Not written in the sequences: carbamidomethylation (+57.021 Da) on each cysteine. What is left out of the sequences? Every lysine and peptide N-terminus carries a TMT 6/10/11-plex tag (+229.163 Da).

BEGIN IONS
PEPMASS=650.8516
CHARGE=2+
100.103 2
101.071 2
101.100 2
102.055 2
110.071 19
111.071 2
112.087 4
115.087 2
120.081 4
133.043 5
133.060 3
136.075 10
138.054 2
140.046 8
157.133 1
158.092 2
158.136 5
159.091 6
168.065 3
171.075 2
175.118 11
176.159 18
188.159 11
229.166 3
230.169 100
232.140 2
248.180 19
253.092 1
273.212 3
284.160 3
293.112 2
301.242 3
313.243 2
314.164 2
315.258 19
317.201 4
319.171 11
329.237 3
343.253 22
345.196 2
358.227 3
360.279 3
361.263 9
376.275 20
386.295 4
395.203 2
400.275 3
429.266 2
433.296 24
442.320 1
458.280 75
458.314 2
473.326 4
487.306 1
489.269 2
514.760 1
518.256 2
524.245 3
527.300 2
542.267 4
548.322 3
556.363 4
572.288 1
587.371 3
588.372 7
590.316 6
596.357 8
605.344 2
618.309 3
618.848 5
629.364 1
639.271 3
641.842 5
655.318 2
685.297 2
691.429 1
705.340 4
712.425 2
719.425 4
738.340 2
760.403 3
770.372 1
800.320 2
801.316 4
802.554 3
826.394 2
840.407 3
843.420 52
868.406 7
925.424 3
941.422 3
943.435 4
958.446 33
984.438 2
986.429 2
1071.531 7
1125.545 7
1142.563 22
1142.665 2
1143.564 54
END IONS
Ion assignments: {"y1": 376.275, "y2": 433.296, "y3": 596.357, "y5": 843.420, "y6": 958.446, "b1": 343.253, "b2": 458.280, "b3": 618.309, "b4": 705.340, "b5": 868.406, "b6": 925.424, "y5-NH3": 826.394, "y6-NH3": 941.422, "a1": 315.258, "a3": 590.316, "a5": 840.407, "parent-H2O²⁺": 641.842, "imm C(cam)": 133.043, "imm Y": 136.075, "cleaved tag": 230.169}
Call: IDCSYGK
Probability correct: 99%
PTMs: only the fixed ones
Monoisotopic mass: 1299.6899 Da
Backbone bonds with an ion: 6 of 6
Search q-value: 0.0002
Taxon: Nematostella vectensis
Neutral mass: 1299.689 Da

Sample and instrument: The sample was prepared from Nematostella vectensis. Enzyme used for proteolysis: trypsin. Which instrument? Q Exactive.